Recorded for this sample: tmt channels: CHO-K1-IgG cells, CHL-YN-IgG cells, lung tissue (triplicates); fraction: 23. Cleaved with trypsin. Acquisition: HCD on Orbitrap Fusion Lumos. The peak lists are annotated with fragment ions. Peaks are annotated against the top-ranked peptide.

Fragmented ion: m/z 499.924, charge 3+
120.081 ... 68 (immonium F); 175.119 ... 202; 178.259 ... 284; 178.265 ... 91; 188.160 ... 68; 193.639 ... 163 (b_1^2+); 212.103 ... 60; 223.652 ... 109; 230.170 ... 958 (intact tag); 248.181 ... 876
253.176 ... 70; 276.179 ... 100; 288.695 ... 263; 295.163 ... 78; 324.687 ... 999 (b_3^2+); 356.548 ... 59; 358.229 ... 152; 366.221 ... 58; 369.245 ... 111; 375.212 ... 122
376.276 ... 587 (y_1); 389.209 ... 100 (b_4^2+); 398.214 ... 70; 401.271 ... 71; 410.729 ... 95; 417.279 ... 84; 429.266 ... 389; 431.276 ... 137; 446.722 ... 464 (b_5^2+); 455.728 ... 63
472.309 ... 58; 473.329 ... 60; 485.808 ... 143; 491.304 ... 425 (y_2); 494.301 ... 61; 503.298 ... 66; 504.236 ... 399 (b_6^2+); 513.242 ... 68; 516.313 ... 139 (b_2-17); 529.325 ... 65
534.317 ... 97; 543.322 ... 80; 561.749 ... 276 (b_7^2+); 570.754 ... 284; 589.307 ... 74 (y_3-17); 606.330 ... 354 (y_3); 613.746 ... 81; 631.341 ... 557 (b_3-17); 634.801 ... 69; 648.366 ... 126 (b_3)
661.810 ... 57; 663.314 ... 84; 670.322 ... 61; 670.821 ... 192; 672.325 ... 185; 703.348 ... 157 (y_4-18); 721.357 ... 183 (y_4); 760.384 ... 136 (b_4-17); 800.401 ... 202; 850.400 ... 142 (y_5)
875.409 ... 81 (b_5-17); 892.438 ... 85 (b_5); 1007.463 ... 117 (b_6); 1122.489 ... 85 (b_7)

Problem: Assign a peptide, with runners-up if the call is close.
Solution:
* (tmt)-RFDEDDDK(tmt) [0.99]

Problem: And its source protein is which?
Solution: SAM domain-containing protein (A0A8C2QFD7), residues 1189 to 1196 (shared; other genes: 2).